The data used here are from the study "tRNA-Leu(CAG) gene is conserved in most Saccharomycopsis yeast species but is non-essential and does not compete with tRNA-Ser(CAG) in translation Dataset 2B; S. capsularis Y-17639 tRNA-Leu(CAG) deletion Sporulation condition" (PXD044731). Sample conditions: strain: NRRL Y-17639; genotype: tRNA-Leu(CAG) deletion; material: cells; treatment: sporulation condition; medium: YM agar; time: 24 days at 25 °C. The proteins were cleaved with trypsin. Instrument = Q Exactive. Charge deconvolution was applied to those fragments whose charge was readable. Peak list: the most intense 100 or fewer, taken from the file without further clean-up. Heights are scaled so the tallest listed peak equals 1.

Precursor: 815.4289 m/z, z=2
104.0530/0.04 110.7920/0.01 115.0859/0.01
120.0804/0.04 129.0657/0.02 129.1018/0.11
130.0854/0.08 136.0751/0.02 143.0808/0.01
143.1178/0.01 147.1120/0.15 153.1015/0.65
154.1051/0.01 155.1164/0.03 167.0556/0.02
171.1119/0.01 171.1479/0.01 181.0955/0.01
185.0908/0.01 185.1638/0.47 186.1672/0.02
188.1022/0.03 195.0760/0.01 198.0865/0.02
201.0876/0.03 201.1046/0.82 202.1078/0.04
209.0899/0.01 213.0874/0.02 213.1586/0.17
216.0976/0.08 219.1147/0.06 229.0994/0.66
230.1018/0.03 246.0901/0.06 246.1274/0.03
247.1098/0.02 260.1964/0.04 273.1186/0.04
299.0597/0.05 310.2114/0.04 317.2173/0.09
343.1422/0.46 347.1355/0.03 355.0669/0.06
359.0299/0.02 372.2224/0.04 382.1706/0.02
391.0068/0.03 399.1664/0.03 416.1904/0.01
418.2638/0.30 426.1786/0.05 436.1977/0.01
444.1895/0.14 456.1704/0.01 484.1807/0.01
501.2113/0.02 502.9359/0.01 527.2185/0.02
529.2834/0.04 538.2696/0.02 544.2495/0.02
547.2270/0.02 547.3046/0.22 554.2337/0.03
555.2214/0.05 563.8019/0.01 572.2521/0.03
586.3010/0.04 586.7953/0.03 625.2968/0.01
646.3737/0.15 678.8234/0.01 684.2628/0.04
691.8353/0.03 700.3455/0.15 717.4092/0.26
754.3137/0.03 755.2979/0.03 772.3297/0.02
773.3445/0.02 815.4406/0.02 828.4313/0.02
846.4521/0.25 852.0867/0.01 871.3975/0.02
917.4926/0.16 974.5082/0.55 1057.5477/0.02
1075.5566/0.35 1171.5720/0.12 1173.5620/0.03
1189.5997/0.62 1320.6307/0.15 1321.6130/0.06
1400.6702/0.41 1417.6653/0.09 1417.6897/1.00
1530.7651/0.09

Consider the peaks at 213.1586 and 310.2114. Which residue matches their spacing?
The peaks are 97.0528 apart, matching proline (P) with residue mass 97.0528.

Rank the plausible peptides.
{"VLPMNTGAEAVESALK": "99%"}

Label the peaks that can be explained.
104.0530 → immonium M
129.0657 → int. GA
129.1018 → y1-H2O
130.0854 → y1-NH3
143.1178 → int. AV-CO
147.1120 → y1
171.1119 → int. AV
185.1638 → a2
186.1672 → a2 isotope
188.1022 → int. NT-CO
198.0865 → int. NT-H2O
201.0876 → int. AE
201.1046 → int. PM-CO
202.1078 → int. PM-CO isotope
213.1586 → b2
216.0976 → int. NT
229.0994 → int. PM
230.1018 → int. PM isotope
246.0901 → int. MN
260.1964 → y2
273.1186 → int. NTG
310.2114 → b3
343.1422 → int. PMN
347.1355 → int. MNT
418.2638 → y4
444.1895 → int. PMNT
501.2113 → int. PMNTG
538.2696 → b5-NH3
547.3046 → y5
586.3010 → y12-H2O²⁺
586.7953 → y12-NH3²⁺
646.3737 → y6
700.3455 → y14-H2O²⁺
717.4092 → y7
846.4521 → y8
917.4926 → y9
974.5082 → y10
1057.5477 → y11-H2O
1075.5566 → y11
1189.5997 → y12
1320.6307 → y13
1400.6702 → y14-NH3
1417.6897 → y14
1530.7651 → y15

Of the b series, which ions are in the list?
b2 and b3.